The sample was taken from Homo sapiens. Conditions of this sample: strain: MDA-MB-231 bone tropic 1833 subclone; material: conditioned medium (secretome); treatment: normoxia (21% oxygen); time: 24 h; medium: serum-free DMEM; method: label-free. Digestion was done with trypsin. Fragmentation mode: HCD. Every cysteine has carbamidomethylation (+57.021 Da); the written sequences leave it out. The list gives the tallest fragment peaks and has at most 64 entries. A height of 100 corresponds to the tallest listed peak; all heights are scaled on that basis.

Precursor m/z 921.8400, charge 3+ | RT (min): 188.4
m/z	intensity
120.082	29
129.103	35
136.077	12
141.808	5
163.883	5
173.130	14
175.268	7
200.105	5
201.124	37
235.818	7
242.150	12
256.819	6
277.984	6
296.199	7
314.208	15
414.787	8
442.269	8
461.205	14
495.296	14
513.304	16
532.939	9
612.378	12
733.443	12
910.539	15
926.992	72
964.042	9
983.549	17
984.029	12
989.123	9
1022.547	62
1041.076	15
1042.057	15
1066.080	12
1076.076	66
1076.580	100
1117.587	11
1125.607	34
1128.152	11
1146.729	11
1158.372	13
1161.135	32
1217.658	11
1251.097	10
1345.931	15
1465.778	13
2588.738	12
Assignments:
120.08,F immonium
136.08,Y immonium
173.13,a2
200.11,internal-QA
201.12,b2
242.15,internal-LQ
296.20,b3-18
314.21,b3
442.27,b4
495.30,b5-18
513.30,b5
612.38,b6
733.44,y6
910.54,b9
926.99,y17^2
1022.55,y9
1042.06,b21-18^2
1076.08,y20^2
1076.58,y20^2 iso1
1125.61,y21^2
1161.14,y22^2
Peptide candidates:
#1 SLLQAVANLPYKGGNTLTGMALNFIR at M+1 [90%]
Mods: none; Formula: C124H204N34O35S; Share of listed intensity explained: 68%; Protein match: Collagen alpha-1(XII) chain (COL12A1, Q99715); Taxon: Homo sapiens